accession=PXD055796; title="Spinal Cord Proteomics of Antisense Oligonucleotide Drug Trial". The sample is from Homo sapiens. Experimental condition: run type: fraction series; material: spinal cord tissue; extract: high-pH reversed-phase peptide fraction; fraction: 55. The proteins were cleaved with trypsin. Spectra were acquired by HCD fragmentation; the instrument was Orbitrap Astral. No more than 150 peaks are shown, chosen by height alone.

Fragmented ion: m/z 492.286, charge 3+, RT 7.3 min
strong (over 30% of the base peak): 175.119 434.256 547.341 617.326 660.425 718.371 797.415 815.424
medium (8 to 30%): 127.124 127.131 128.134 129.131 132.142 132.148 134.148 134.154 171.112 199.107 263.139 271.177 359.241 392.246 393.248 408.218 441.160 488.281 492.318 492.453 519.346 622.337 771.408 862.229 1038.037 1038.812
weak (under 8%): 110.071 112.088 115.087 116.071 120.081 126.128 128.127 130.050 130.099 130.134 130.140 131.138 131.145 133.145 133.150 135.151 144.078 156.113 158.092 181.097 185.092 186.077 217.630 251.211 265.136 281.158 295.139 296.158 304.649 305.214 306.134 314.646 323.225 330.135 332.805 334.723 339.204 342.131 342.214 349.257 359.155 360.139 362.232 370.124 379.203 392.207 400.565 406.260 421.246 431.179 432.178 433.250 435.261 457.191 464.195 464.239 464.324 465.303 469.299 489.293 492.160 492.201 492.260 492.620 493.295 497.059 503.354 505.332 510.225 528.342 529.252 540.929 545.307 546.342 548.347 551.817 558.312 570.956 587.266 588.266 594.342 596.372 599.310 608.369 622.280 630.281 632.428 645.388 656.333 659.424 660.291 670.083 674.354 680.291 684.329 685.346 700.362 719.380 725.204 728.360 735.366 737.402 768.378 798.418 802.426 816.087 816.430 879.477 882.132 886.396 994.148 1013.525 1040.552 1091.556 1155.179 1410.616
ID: [TMTpro]-ELIPTEEALR
Estimated confidence: high, 99%
Competing matches: none close
Intensity explained: 66%
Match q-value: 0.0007
Species: Homo sapiens
Precursor neutral mass: 1473.836 Da
Peak assignments: 175.119 y1+, 359.241 y3+, 488.281 y4+, 617.326 y5+, 718.371 y6+, 815.424 y7+, 408.218 y7++, 434.256 b1+, 547.341 b2+, 660.425 b3+, 158.092 y1-NH3+, 271.177 y2-NH3+, 342.214 y3-NH3+, 599.310 y5-H2O+, 700.362 y6-H2O+, 797.415 y7-H2O+, 406.260 a1+, 519.346 a2+, 632.428 a3+, 171.112 int PT-CO, 181.097 int PT-H2O, 199.107 int PT, 342.131 int TEE-H2O, 360.139 int TEE, 431.179 int TEEA, 457.191 int PTEE, 112.088 Imm-R-NH3, 305.214 intact tag, 126.128 reporter, 127.124 reporter, 127.131 reporter, 128.127 reporter, 128.134 reporter, 129.131 reporter, 130.134 reporter, 130.140 reporter, 131.138 reporter, 131.145 reporter, 132.142 reporter, 132.148 reporter, 133.145 reporter, 133.150 reporter, 134.148 reporter, 134.154 reporter, 135.151 reporter, 432.178 int TEEA isotope, 435.261 b1+ isotope, 548.347 b2+ isotope, 719.380 y6+ isotope, 798.418 y7-H2O+ isotope, 816.430 y7+ isotope